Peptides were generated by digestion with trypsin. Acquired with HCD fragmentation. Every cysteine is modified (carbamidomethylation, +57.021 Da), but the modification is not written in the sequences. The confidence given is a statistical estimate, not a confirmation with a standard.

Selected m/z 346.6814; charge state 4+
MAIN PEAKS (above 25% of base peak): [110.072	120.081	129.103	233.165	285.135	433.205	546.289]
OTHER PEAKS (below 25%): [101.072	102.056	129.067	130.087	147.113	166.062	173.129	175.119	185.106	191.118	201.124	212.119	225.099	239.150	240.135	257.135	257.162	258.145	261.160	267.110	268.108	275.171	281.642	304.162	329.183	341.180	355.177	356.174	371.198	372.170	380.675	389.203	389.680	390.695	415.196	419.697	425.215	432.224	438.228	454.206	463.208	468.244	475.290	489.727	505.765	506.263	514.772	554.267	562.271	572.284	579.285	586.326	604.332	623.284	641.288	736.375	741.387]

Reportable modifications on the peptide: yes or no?
Negative.

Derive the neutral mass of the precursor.
The m/z less the proton mass (1.00728), all multiplied by 4, is 1382.696 Da.

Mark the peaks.
147.113 → y(1)
275.171 → y(2)
475.290 → y(4)
604.332 → y(5)
741.387 → y(6)
371.198 → y(6)(2+)
514.772 → y(9)(2+)
389.203 → y(10)(3+)
438.228 → y(11)(3+)
356.174 → b(3)
390.695 → b(7)(2+)
129.103 → y(1)-H2O
130.087 → y(1)-NH3
257.162 → y(2)-H2O
258.145 → y(2)-NH3
586.326 → y(5)-H2O
505.765 → y(9)-H2O(2+)
506.263 → y(9)-NH3(2+)
489.727 → b(9)-H2O(2+)
191.118 → a(2)
173.129 → int(SL-CO)
201.124 → int(SL)
225.099 → int(HS)
267.110 → int(HE)
285.135 → int(FH)
329.183 → int(SIQ)
372.170 → int(FHS)
425.215 → int(HSSL)
101.072 → Imm-Q
102.056 → Imm-E
110.072 → Imm-H
120.081 → Imm-F

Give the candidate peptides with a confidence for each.
1. AFHSSLHESIQK [0.99]

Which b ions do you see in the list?
b3 and b7.

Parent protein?
Plasma membrane calcium-transporting ATPase 4 (ATP2B4, P23634), residues 1145 to 1156.

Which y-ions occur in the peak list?
y1, y2, y4, y5, y6, y9, y10 and y11.